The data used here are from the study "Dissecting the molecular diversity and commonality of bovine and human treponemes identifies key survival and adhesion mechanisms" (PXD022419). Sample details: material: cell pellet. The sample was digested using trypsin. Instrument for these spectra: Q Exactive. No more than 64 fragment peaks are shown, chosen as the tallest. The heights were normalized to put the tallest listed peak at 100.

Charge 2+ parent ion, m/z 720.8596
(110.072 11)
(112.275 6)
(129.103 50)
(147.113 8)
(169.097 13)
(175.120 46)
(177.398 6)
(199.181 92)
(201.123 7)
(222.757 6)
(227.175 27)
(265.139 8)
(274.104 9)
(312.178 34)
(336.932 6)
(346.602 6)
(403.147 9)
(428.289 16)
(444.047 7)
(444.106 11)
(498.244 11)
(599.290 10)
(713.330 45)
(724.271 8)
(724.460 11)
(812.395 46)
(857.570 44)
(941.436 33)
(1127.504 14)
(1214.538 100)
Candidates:
1) LLSGEEVNTGEHR, very strong
Mods: none
Monoisotopic mass: 1439.7005 Da
Share of listed intensity explained: 71%
Bonds covered: 9 of 12
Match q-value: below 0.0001
Protein match: Glucose-6-phosphate isomerase (pgi, A0AA87TEM5)
Measured neutral mass: 1439.705 Da
Peaks accounted for:
  175.120 y1
  312.178 y2
  498.244 y4
  599.290 y5
  713.330 y6
  812.395 y7
  941.436 y8
  1127.504 y10
  1214.538 y11
  227.175 b2
  199.181 a2
  201.123 LS internal
  274.104 SGE internal
  403.147 SGEE internal
  110.072 immonium H